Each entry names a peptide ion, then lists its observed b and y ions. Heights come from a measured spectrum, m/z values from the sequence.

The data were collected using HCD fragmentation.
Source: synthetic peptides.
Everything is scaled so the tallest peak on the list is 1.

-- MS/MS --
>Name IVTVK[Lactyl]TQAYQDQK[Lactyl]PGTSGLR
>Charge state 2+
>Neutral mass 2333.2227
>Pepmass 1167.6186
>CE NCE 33
m/z        相対強度       帰属
================================
1921.961   0.065      y16+
1721.845   0.232      y15+
1620.798   0.109      y14+
1492.739   0.265      y13+
1421.702   0.319      y12+
1258.639   0.194      y11+
1130.580   0.169      y10+
1015.553   0.196      y9+
913.535    0.048      b8+
887.495    0.156      y8+
842.498    0.024      b7+
687.378    1.000      y7+
613.392    0.024      b5+
590.326    0.028      y6+
432.257    0.090      y4+
413.276    0.057      b4+
345.224    0.062      y3+
314.207    0.164      b3+
213.160    0.105      b2+
175.119    0.084      y1+

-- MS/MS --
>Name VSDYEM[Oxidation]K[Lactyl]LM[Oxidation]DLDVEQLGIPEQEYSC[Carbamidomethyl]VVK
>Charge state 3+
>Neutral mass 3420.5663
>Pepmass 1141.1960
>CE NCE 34
m/z        相対強度       帰属
================================
1649.820   0.794      y14+
1054.476   1.000      b8+
941.392    0.605      b7+
442.713    0.876      y7++
187.108    0.669      b2+
173.128    0.840      y3++
147.113    0.814      y1+

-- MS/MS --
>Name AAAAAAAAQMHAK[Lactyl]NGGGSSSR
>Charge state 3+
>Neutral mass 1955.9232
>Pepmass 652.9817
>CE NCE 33
m/z        相対強度       帰属
================================
1388.634   0.071      y13+
1260.575   0.211      y12+
1129.534   0.404      y11+
992.476    0.545      y10+
943.450    0.042      y20++
921.438    0.322      y9+
907.932    0.235      y19++
872.413    0.259      y18++
836.895    0.632      y17++
801.376    0.897      y16++
765.858    0.691      y15++
730.339    0.483      y14++
721.322    0.301      y8+
694.820    0.063      y13++
630.791    0.178      y12++
607.279    0.146      y7+
565.271    0.264      y11++
550.258    0.049      y6+
493.237    0.030      y5+
427.230    0.180      b6+
356.193    0.379      b5+
285.156    0.498      b4+
214.119    1.000      b3+
175.119    0.057      y1+
143.081    0.562      b2+

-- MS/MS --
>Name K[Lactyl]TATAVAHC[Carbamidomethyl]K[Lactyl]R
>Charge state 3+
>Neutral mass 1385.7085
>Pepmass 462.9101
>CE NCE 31
m/z        相対強度       帰属
================================
852.457    0.029      b8+
715.398    0.156      b7+
644.361    0.097      b6+
545.293    0.055      b5+
535.266    0.012      y3+
506.748    0.012      b9++
474.256    0.064      b4+
421.719    0.012      y6++
375.235    0.067      y2+
373.208    0.159      b3+
302.171    0.468      b2+
273.150    0.059      b5++
175.119    1.000      y1+